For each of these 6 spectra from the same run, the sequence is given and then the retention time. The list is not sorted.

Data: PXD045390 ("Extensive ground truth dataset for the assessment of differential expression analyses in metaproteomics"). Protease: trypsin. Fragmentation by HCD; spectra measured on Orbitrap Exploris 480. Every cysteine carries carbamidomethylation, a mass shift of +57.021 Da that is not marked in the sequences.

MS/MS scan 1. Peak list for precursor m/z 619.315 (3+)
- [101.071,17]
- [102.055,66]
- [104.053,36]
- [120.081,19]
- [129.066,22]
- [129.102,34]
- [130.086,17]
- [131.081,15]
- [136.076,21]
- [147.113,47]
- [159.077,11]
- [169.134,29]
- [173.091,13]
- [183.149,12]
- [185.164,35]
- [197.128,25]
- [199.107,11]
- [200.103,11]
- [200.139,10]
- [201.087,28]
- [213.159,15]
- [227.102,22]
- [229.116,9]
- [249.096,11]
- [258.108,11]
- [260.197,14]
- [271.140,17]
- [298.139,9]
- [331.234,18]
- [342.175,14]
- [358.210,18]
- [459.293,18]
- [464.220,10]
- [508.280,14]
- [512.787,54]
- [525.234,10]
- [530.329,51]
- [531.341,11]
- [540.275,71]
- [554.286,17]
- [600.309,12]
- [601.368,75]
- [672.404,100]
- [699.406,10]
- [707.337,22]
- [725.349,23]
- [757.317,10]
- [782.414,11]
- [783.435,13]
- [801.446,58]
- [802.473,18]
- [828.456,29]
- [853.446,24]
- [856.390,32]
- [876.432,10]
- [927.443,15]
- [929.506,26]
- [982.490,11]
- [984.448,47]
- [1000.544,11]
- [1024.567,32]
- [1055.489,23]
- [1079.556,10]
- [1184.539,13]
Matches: {"VPYYTTMAGAEAAAQAIK": "99%"}
Interpreted peaks:
147.113,y1
260.197,y2
331.234,y3
459.293,y4
530.329,y5
601.368,y6
672.404,y7
801.446,y8
929.506,y10
1000.544,y11
197.128,b2
725.349,b6
856.390,b7
984.448,b9
1055.489,b10
1184.539,b11
129.102,y1-H2O
130.086,y1-NH3
783.435,y8-H2O
707.337,b6-H2O
169.134,a2
129.066,internal AG
173.091,internal AE-CO
200.103,internal AQ
201.087,internal AE
258.108,internal GAE
271.140,internal AAQ
342.175,internal AAAQ
525.234,internal PYYT
101.071,imm(Q)
102.055,imm(E)
104.053,imm(M)
136.076,imm(Y)
Eluted at 96.0 min

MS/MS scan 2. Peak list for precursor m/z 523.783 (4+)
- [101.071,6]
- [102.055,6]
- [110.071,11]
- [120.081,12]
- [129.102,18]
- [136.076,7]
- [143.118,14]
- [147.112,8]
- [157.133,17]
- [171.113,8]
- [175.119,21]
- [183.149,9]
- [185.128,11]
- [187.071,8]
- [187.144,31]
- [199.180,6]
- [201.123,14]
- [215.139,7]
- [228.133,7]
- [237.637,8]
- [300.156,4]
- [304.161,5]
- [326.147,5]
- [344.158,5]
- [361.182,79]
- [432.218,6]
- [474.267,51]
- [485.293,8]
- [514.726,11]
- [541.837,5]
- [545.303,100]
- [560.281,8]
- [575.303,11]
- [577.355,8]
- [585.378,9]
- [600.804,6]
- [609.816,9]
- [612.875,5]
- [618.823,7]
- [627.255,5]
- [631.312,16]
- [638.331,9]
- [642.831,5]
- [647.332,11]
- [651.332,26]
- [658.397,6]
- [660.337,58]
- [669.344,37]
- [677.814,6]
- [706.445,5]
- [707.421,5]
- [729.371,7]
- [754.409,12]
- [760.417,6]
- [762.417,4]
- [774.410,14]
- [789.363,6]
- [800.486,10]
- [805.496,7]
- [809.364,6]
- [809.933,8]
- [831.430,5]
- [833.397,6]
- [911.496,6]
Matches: {"EALRDIVNHTSTPIALGER": "99%"}
Interpreted peaks:
175.119,y1
304.161,y2
361.182,y3
474.267,y4
237.637,y4^2+
545.303,y5
754.409,y14^2+
911.496,b8
575.303,b10^2+
618.823,b11^2+
669.344,b12^2+
774.410,b14^2+
809.933,b15^2+
344.158,y3-NH3
609.816,b11-H2O^2+
660.337,b12-H2O^2+
102.055,a1
143.118,internal LG-CO
157.133,internal AL-CO
171.113,internal LG
185.128,internal AL
187.071,internal GE
300.156,internal LGE
326.147,internal HTS
110.071,imm(H)
Eluted at 80.8 min

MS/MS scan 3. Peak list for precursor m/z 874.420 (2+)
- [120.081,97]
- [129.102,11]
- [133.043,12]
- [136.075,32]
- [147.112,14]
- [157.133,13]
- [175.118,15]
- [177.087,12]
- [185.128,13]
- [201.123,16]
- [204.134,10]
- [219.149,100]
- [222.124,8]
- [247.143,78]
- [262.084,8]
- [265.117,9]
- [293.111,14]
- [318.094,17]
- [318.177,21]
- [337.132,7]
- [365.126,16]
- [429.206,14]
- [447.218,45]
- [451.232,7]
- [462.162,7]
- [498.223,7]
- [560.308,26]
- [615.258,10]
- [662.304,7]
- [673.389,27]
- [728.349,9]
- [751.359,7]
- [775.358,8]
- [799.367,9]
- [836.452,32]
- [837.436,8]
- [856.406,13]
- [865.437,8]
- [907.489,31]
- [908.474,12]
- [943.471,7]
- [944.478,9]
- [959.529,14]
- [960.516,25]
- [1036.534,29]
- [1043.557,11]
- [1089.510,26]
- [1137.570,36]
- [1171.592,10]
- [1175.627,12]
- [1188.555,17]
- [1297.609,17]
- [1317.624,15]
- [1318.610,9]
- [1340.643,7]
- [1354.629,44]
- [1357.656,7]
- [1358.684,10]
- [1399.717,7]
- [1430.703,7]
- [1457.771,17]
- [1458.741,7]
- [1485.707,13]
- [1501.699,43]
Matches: {"FVFGCTEAYLIENGK": "99%"}
Interpreted peaks:
147.112,y1
204.134,y2
318.177,y3
447.218,y4
560.308,y5
673.389,y6
836.452,y7
907.489,y8
1036.534,y9
1137.570,y10
1297.609,y11
1354.629,y12
1501.699,y13
751.359,y13^2+
247.143,b2
451.232,b4
1188.555,b10
129.102,y1-H2O
429.206,y4-H2O
219.149,a2
262.084,internal CT
365.126,internal FGC
462.162,internal CTEA
120.081,imm(F)
133.043,imm(C(cam))
136.075,imm(Y)
Probable second peptide in the scan: DSDIEVEEEAEDLVR, 2+, precursor 874.40. Ions: y1 175.118, b3 318.094, y9 1089.510, y11 1317.624, y12 1430.703
Eluted at 106.3 min

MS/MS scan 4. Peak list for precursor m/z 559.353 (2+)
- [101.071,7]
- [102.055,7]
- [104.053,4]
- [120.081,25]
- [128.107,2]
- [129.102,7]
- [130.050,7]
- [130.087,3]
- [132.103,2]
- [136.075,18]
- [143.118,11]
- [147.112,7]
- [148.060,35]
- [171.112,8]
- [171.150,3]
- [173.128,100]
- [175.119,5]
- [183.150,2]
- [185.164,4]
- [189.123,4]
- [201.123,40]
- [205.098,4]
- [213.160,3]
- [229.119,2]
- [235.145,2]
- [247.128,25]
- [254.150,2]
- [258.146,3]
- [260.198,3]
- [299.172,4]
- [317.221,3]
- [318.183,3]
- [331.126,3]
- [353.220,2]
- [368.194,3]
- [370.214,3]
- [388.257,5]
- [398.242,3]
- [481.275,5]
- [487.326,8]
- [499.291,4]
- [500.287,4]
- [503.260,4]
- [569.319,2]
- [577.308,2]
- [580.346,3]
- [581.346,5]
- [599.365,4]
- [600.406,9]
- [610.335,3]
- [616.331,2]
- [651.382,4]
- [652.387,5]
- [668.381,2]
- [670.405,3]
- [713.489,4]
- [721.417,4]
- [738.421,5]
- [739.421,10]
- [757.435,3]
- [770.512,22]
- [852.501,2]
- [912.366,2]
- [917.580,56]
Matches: {"TVFGLIVAGLK": "99%"}
Interpreted peaks:
147.112,y1
260.198,y2
317.221,y3
388.257,y4
487.326,y5
600.406,y6
713.489,y7
770.512,y8
917.580,y9
201.123,b2
129.102,y1-H2O
130.087,y1-NH3
500.287,b5-H2O
173.128,a2
143.118,internal GL-CO
171.112,internal GL
185.164,internal IV-CO
205.098,internal FG
213.160,internal IV
318.183,internal FGL
120.081,imm(F)
Eluted at 117.2 min

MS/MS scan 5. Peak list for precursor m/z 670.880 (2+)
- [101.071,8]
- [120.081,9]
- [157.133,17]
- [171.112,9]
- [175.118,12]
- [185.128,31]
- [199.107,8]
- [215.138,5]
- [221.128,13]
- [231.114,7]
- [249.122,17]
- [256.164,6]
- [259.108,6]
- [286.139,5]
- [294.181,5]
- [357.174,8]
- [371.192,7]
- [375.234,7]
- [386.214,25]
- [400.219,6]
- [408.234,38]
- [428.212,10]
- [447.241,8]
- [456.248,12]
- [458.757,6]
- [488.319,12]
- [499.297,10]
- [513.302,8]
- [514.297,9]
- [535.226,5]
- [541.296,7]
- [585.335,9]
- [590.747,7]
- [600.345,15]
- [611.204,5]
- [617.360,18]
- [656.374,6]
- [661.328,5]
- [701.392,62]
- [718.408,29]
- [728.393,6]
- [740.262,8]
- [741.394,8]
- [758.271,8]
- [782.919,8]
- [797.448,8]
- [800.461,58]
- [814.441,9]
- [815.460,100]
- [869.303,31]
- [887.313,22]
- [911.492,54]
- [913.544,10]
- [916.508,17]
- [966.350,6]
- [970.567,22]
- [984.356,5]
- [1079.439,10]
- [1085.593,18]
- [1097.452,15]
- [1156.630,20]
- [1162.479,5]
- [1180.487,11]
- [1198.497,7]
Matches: {"LAADGLVTTLPNR": "99%"}
Interpreted peaks:
175.118,y1
386.214,y3
499.297,y4
600.345,y5
701.392,y6
800.461,y7
913.544,y8
970.567,y9
1085.593,y10
1156.630,y11
185.128,b2
256.164,b3
371.192,b4
428.212,b5
541.296,b6
157.133,a2
400.219,a5
513.302,a6
286.139,internal DGL
357.174,internal ADGL
Probable second peptide in the scan: EFDGGHDEPLTPTEIVTR, 3+, precursor 671.66. Ions: y3 375.234, y4 488.319, y5 617.360, y6 718.408, b7 758.271, y7 815.460, b8 887.313, y8 916.508, b10 1097.452, b11 1198.497
Eluted at 83.6 min

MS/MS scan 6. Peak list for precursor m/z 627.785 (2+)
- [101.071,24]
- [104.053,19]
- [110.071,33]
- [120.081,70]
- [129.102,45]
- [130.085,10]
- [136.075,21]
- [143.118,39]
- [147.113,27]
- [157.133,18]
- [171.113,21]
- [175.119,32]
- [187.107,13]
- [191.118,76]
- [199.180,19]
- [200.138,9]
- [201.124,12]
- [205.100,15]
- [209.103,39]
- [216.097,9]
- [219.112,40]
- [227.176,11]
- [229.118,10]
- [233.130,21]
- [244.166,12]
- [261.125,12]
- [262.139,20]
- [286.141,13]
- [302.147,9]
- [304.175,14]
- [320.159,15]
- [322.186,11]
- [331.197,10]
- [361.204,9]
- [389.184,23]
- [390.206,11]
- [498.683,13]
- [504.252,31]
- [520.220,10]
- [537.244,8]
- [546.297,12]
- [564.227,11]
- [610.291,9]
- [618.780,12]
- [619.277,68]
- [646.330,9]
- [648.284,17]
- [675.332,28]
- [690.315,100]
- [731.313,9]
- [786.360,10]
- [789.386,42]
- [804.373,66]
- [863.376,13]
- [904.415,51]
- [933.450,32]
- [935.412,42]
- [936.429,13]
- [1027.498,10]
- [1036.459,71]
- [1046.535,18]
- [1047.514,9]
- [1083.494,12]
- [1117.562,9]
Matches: {"AFTMEEELER": "99%"}
Interpreted peaks:
175.119,y1
675.332,y5
804.373,y6
935.412,y7
1036.459,y8
219.112,b2
320.159,b3
786.360,y6-H2O
302.147,b3-H2O
191.118,a2
618.780,parent-H2O^2+
619.277,parent-NH3^2+
104.053,imm(M)
120.081,imm(F)
Probable second peptide in the scan: M[Oxidation]IQMQTNLDVADNSGAR, 3+, precursor 627.29. Ions: b2 261.125, b3 389.184, y4 390.206, y5 504.252, b5 648.284, y7 690.315, y8 789.386, b7 863.376, y9 904.415
Eluted at 75.1 min